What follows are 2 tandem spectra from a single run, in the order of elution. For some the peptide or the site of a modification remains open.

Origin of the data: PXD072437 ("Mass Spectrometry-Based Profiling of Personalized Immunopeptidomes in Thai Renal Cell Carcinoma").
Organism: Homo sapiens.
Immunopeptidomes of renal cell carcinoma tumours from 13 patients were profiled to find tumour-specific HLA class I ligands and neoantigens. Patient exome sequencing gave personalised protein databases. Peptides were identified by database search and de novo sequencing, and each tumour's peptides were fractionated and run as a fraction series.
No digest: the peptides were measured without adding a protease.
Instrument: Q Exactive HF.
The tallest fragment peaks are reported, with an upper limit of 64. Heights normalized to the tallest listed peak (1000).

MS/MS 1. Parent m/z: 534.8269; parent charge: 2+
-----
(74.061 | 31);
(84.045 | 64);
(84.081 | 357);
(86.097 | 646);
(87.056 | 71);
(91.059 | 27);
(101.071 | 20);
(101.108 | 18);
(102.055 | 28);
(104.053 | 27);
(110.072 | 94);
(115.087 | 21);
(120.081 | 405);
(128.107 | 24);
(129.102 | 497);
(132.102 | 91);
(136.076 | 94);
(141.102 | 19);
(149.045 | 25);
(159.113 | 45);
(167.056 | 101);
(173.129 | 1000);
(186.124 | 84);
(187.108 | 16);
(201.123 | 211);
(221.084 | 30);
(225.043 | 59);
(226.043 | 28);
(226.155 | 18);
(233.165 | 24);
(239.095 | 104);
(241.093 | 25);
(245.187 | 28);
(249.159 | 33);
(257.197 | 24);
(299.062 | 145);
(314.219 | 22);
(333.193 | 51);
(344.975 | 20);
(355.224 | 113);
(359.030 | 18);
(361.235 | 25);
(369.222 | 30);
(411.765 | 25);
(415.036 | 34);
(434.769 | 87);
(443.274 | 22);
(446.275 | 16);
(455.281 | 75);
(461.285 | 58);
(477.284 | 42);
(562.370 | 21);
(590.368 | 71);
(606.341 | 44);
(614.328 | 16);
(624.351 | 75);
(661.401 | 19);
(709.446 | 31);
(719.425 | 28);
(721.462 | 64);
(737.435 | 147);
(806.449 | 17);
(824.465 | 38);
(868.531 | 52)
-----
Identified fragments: 84.08 imm(K-NH3) | 86.10 imm(L/I) | 101.11 imm(K) | 120.08 imm(F) | 132.10 y1 | 136.08 imm(Y) | 173.13 a2 | 186.12 internal GK | 201.12 b2 | 245.19 y2 | 257.20 internal KK | 314.22 internal GKK | 333.19 internal FGK | 361.24 y6^2 | 434.77 y7^2 | 446.28 internal LFGK | 461.29 internal FGKK | 477.28 internal GKKY | 661.40 b6 | 721.46 y6 | 824.47 b7 | 868.53 y7
ID: SLFGKKYIL (55%); alternatively KKGYLSFLI (20%); alternatively other (25%)
More than one sequence is compatible with the scan.
Precursor neutral mass: 1067.639 Da

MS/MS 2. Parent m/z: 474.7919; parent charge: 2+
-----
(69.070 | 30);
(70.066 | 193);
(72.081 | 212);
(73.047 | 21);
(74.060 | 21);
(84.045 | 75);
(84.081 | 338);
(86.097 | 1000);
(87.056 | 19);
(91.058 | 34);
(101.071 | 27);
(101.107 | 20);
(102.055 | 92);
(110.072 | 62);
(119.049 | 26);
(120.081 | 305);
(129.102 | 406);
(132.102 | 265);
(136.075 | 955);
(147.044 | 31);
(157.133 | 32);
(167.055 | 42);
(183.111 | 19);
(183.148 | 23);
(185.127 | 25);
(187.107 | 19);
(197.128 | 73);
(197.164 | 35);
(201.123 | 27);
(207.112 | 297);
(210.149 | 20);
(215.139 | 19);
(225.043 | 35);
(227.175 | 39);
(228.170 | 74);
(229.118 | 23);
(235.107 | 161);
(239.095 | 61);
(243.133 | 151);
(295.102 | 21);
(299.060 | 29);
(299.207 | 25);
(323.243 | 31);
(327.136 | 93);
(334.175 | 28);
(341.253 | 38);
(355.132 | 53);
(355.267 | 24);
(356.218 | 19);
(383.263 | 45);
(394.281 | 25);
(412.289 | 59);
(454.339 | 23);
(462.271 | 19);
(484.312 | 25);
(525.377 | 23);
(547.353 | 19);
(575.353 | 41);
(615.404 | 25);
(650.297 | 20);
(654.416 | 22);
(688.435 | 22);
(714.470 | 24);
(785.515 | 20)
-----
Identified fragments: 72.08 imm(V) | 84.05 imm(E-H2O) | 84.08 imm(K-NH3) | 86.10 imm(L/I) | 101.11 imm(K) | 102.06 imm(E) | 132.10 y1 | 136.08 imm(Y) | 207.11 a2 | 227.18 internal IL | 228.17 internal VK | 235.11 b2 | 243.13 y2-H2O | 299.21 internal AVK | 334.18 b3 | 341.25 internal VKI | 355.27 internal KIL | 356.22 y3-H2O | 412.29 internal AVKI | 454.34 internal VKIL | 462.27 b4 | 484.31 internal KILE | 575.35 b5 | 615.40 y5 | 688.44 b6 | 714.47 y6 | 785.52 y7
ID: YAVKILEI (98%)
PTMs: none
Molecular formula: C46H77N9O12
Matched intensity: 67%
Precursor neutral mass: 947.569 Da